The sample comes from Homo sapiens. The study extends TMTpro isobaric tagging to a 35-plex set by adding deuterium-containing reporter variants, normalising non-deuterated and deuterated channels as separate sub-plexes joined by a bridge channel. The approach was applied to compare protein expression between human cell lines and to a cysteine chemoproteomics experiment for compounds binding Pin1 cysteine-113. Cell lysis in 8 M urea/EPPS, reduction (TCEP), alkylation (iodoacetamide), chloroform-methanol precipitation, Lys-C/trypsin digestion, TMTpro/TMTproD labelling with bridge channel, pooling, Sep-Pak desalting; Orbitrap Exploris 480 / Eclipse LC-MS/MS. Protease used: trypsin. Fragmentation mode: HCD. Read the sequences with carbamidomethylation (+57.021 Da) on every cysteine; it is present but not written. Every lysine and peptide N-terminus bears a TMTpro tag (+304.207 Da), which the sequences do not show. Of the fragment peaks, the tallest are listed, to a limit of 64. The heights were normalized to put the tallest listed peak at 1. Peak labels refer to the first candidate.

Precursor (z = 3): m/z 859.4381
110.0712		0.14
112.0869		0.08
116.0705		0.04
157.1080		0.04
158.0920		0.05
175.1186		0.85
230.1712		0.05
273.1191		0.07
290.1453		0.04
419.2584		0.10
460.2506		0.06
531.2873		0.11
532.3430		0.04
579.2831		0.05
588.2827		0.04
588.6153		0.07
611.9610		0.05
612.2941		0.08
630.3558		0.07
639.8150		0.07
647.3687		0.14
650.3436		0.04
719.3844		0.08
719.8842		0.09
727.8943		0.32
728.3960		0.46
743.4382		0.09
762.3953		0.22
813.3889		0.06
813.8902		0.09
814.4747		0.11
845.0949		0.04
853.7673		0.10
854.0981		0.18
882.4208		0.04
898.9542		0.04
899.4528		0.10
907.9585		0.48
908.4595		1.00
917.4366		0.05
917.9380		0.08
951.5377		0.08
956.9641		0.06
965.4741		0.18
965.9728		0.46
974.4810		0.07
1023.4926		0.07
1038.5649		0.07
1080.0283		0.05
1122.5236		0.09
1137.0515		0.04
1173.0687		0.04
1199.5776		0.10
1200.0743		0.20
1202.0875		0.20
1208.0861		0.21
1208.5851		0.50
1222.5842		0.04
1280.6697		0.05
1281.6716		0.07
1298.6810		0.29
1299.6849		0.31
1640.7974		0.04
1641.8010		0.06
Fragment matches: 175.1186 [y1 +R] | 290.1453 [y2 +D] | 460.2506 [y4 +GI] | 531.2873 [y5 +A] | 630.3558 [y6 +V] | 743.4382 [y7 +L] | 814.4747 [y8 +A] | 951.5377 [y9 +H] | 1038.5649 [y10 +S] | 1298.6810 [y12 +PY] | 727.8943 [y13^2+ +R] | 907.9585 [y17^2+] | 965.4741 [y18^2+ +D] | 419.2584 [b1 +N] | 532.3430 [b2 +I] | 647.3687 [b3 +D] | 762.3953 [b4 +D] | 1122.5236 [b8] | 639.8150 [b9^2+ +R] | 813.3889 [b12^2+ +PYS] | 917.4366 [b14^2+ +HA] | 157.1080 [y1-18] | 158.0920 [y1-17] | 273.1191 [y2-17] | 1280.6697 [y12-18] | 719.3844 [y13-17^2+] | 898.9542 [y17-18^2+] | 899.4528 [y17-17^2+] | 956.9641 [y18-17^2+] | 853.7673 [precursor-17^3+] | 110.0712 [Imm-H] | 112.0869 [Imm-R-17] | 719.8842 [y13-17^2+ isotope] | 728.3960 [y13^2+ isotope] | 813.8902 [b12^2+ isotope] | 854.0981 [precursor-17^3+ isotope] | 908.4595 [y17^2+ isotope] | 917.9380 [b14^2+ isotope] | 1281.6716 [y12-18 isotope] | 1299.6849 [y12 isotope]
Best candidate: NIDDGTSDRPYSHALVAGIDR
Reliability: 0.99
Alternative assignments: none close
Formula: C103[13C]7H175N31[15N]2O38
Calculated monoisotopic mass: 2575.2951 Da
Backbone bonds with an ion: 15 of 20
Organism: Homo sapiens
Residues whose order the peaks leave open: G5-D8, P10-Y11, G18-I19